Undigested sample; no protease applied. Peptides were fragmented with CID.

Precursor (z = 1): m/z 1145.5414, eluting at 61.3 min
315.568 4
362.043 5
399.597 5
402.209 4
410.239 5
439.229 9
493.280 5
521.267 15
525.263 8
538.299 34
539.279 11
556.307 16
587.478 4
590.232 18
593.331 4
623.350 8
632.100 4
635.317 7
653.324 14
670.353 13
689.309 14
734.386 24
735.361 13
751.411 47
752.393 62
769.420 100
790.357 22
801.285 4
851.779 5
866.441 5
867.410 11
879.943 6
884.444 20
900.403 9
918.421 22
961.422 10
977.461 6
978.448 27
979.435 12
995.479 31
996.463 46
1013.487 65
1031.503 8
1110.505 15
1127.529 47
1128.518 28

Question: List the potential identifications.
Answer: NLQTVNVDEN
Posterior probability: 99%

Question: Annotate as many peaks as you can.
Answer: b5-H2O (538.299), b5-NH3 (539.279), b5 (556.307), y5 (590.232), b6-NH3 (653.324), b6 (670.353), y6 (689.309), b7-H2O (751.411), b7-NH3 (752.393), b7 (769.420), y7 (790.357), b8-H2O (866.441), b8-NH3 (867.410), b8 (884.444), y8-H2O (900.403), y8 (918.421), b9-H2O (995.479), b9-NH3 (996.463), b9 (1013.487), y9 (1031.503), p-H2O (1127.529), p-NH3 (1128.518)

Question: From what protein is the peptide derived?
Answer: Large ribosomal subunit protein eL31 (RPL31, P62899), residues 116 to 125.

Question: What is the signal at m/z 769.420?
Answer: At m/z 769.420: b7, corresponding to the first 7 residues (NLQTVNV), charge 1+.